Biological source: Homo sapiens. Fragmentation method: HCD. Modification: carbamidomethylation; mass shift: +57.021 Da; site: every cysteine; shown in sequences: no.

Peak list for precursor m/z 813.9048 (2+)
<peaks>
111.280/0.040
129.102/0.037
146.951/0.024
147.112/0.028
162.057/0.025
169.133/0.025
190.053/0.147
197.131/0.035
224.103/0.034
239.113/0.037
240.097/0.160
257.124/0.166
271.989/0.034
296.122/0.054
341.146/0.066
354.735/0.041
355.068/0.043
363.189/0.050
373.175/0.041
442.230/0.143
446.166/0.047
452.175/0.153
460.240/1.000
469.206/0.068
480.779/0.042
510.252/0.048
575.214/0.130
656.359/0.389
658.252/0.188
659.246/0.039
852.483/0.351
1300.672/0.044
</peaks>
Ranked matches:
1) (+42.01)-M(+15.99)QQETVPVPVPSEK	99%
Mods: acetylation on the N-terminus and oxidation on M1
Explained intensity: 75%
Cleavages seen: 8 of 13
Species: Homo sapiens
Order not shown by the fragments: T5-V6, P7-V8, P9-V10, S12-E13
Ions assigned: 129.102: y1-18, 147.112: y1, 162.057: a1, 190.053: b1, 257.124: internal QQ, 363.189: y3, 442.230: y4-18, 446.166: b3, 460.240: y4, 510.252: internal PVPSE, 575.214: b4, 656.359: y6, 658.252: b5-18, 659.246: b5-17, 852.483: y8